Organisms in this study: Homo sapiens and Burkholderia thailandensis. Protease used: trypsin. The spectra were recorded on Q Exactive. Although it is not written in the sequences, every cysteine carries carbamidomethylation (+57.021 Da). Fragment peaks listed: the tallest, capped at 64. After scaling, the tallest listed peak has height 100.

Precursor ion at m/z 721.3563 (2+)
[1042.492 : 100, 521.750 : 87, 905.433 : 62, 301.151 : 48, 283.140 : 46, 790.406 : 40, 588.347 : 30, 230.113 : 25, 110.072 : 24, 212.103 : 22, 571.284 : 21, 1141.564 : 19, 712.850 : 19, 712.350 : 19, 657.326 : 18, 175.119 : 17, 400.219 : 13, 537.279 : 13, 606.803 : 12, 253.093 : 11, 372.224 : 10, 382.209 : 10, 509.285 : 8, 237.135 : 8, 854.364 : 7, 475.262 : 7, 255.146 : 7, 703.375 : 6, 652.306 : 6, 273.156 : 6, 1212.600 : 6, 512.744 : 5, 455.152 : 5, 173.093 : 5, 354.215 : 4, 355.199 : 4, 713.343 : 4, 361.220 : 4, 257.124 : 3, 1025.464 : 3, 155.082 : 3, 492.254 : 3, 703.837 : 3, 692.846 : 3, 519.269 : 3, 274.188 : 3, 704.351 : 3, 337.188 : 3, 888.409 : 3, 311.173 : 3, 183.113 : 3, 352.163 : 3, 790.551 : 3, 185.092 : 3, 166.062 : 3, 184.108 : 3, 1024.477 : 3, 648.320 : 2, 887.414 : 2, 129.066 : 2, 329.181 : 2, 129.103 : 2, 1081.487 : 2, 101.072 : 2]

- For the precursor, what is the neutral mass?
  1440.698 Da, which is the difference m/z − 1.00728 multiplied by 2.

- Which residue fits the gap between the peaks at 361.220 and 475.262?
  Gap: 114.042 | Match: asparagine (N) | Residue mass: 114.043

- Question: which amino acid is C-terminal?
  Arginine, i.e. R.

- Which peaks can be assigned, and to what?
  101.072 a2
110.072 H immonium
129.066 b2
155.082 int AT-H2O
173.093 int AT
175.119 y1
212.103 b3-H2O
230.113 b3
237.135 int VH
253.093 int HD
273.156 a4
274.188 y2
283.140 b4-H2O
301.151 b4
352.163 int VHD
361.220 y3
372.224 a5
382.209 b5-H2O
400.219 b5
455.152 int HDSD
475.262 y4
509.285 a6
512.744 y9-H2O++
519.269 b6-H2O
521.750 y9++
537.279 b6
571.284 y10++
588.347 y5
606.803 y11++
648.320 y12-H2O++
652.306 b7
657.326 y12++
692.846 y13++
703.375 y6
712.350 parent-H2O++
712.850 parent-H2O++ isotope
790.406 y7
854.364 b9
888.409 y8-NH3
905.433 y8
1024.477 y9-H2O
1025.464 y9-NH3
1042.492 y9
1081.487 b11
1141.564 y10
1212.600 y11

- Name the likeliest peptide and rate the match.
  GATAVHDSDLNSVR, probability 99%

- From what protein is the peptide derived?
  Large ribosomal subunit protein bL35 (rpmI, Q2SVE0, Burkholderia thailandensis), residues 46 to 59.

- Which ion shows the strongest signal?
  You are looking at y9 at m/z 1042.492, which corresponds to the last 9 residues (HDSDLNSVR), charge 1+.